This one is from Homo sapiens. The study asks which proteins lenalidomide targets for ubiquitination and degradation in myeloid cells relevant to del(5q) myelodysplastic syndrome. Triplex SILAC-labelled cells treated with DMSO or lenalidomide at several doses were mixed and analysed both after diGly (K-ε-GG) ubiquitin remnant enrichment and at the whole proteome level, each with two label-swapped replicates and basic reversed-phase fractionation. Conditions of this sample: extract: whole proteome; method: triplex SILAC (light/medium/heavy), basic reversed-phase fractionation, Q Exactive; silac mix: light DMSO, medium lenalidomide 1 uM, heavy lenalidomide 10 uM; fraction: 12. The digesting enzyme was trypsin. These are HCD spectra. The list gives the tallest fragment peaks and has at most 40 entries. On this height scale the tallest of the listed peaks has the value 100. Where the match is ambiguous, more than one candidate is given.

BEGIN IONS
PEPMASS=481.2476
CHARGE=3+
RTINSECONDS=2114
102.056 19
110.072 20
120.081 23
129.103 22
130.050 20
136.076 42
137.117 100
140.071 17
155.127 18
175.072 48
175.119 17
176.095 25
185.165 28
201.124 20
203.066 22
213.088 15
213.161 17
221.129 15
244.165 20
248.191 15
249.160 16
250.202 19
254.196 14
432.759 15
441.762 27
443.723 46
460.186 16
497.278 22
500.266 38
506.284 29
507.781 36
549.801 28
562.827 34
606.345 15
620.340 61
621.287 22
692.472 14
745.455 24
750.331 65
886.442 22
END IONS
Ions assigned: 175.119: y1 | 745.455: y6 | 441.762: y7^2+ | 506.284: y8^2+ | 562.827: y9^2+ | 620.340: y10^2+ | 203.066: b2 | 432.759: y7-H2O^2+ | 497.278: y8-H2O^2+ | 175.072: a2 | 102.056: imm E | 110.072: imm H
Best candidate: DSDIEHTKDILR
Est. probability: 0.99
Mods: none | Molecular formula: C60H100N18O23 | Error: +0.1 ppm | Protein match: TPR and ankyrin repeat-containing protein 1 (TRANK1, O15050) | Protein's organism: Homo sapiens | Stretches of unproven order: D1-S2, T7-L11